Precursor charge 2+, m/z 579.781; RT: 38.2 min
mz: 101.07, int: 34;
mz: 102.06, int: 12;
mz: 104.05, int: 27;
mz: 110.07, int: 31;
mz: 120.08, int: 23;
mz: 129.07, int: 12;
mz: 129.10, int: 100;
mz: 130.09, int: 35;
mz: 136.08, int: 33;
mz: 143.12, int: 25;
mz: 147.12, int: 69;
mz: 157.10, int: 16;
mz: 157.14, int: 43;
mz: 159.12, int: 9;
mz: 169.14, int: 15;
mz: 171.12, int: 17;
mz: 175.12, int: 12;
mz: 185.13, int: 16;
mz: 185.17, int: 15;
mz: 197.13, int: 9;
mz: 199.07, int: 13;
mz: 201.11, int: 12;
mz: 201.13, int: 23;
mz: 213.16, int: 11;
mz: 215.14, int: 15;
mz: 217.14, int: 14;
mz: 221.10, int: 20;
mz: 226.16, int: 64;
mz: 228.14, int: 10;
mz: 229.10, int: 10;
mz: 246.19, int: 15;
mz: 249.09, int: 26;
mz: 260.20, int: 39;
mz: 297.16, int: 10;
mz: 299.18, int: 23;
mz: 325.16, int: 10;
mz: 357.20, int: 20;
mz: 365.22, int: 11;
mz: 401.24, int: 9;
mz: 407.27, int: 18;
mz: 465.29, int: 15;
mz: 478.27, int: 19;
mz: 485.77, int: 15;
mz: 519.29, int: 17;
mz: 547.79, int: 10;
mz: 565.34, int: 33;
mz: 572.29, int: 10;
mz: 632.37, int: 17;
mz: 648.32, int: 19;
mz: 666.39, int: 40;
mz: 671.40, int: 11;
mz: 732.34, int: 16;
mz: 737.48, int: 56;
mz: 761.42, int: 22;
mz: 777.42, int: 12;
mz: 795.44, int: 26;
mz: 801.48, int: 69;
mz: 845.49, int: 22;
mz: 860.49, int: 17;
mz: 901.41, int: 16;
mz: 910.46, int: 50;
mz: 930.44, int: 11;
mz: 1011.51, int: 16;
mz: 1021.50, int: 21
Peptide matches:
1. M(ox)TDETGTFLK	99%
Modifications: oxidation on M1; Theoretical neutral mass: 1157.5274 Da; Bonds covered: 8 of 9; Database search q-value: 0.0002
Peak annotations:
  102.06 imm(E)
  104.05 imm(M)
  120.08 imm(F)
  129.10 y1-H2O
  130.09 y1-NH3
  147.12 y1
  221.10 a2
  249.09 b2
  260.20 y2
  407.27 y3
  565.34 y5
  666.39 y6
  777.42 y7-H2O
  795.44 y7
  910.46 y8
  1011.51 y9

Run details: Experimental condition: material: bacterial cells; medium: meat simulation medium; time: exponential growth phase. Cleavage enzyme: trypsin. Peptides were fragmented with HCD and the spectra were recorded on Q Exactive HF-X.